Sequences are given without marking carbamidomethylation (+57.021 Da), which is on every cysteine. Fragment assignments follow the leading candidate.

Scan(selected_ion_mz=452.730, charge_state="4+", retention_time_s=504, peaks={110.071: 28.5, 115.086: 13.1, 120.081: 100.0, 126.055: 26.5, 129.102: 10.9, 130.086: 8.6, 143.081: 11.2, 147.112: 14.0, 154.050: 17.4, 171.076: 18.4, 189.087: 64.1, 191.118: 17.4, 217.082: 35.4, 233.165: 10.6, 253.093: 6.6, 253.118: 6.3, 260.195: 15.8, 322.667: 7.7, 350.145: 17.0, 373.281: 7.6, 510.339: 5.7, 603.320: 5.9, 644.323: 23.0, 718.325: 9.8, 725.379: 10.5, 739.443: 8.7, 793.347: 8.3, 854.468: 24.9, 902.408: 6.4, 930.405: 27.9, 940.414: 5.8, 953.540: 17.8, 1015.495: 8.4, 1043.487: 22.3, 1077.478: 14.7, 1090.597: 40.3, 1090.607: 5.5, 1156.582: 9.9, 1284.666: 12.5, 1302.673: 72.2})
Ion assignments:
* 147.112 = y1 +K
* 260.195 = y2 +I
* 373.281 = y3 +L
* 510.339 = y4 +H
* 739.443 = y6 +TQ
* 854.468 = y7 +D
* 953.540 = y8 +V
* 1090.597 = y9 +H
* 603.320 = y10++ +D
* 1302.673 = y11 +P
* 725.379 = y12++ +F
* 217.082 = b2 +SE
* 718.325 = b13++
* 129.102 = y1-H2O
* 130.086 = y1-NH3
* 1284.666 = y11-H2O
* 189.087 = a2
* 115.086 = internal AA-CO
* 143.081 = internal AA
* 253.093 = internal DH
* 350.145 = internal PDH
* 110.071 = H immonium
* 120.081 = F immonium
Top hit: SEAAFPDHVDTQHLIK
Probability correct: 99%
Monoisotopic mass: 1806.8901 Da | Explained intensity: 70% | Cleavages seen: 12 of 15 | Precursor neutral mass: 1806.891 Da | Order taken from the database: S1-E2, T11-Q12

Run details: Digestion: trypsin. Data were collected on Orbitrap Fusion Lumos.